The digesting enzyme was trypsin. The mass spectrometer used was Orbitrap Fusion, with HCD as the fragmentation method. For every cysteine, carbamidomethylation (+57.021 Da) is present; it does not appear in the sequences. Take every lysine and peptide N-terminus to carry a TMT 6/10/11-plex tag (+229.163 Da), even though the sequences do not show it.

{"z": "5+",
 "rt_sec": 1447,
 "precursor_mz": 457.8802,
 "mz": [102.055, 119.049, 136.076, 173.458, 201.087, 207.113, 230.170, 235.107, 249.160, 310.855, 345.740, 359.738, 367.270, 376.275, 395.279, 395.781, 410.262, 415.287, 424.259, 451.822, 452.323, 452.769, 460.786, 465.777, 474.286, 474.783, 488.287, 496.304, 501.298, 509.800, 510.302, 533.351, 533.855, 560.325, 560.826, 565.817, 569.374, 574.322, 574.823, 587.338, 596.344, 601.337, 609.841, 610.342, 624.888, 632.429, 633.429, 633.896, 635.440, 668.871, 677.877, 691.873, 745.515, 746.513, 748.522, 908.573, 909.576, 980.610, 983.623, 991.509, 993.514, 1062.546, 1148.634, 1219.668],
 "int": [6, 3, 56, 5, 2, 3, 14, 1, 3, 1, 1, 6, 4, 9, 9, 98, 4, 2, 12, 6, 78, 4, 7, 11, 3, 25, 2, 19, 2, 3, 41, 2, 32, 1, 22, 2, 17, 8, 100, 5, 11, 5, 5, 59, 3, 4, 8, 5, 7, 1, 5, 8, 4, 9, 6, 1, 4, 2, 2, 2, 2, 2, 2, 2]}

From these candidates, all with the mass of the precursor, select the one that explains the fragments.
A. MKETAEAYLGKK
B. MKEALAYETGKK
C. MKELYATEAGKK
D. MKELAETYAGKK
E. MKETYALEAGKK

Answer: A (MKETAEAYLGKK).

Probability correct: 99%
Assigned peaks: imm(E) 102.06; imm(Y) 136.08; int. AE 201.09; int. AY-CO 207.11; tag ion 230.17; int. AY 235.11; b2++ 359.74; y2++ 367.27; y1+ 376.28; y3++ 395.78; int. GK 415.29; b3++ 424.26; y4++ 452.32; b4-H2O++ 465.78; b4++ 474.78; b5-H2O++ 501.30; b5++ 510.30; y5++ 533.86; b6-H2O++ 565.82; y6++ 569.37; b6++ 574.82; b7-H2O++ 601.34; b7++ 610.34; y7-H2O++ 624.89; y7++ 633.90; b8++ 691.87; b6+ 1148.63; b7+ 1219.67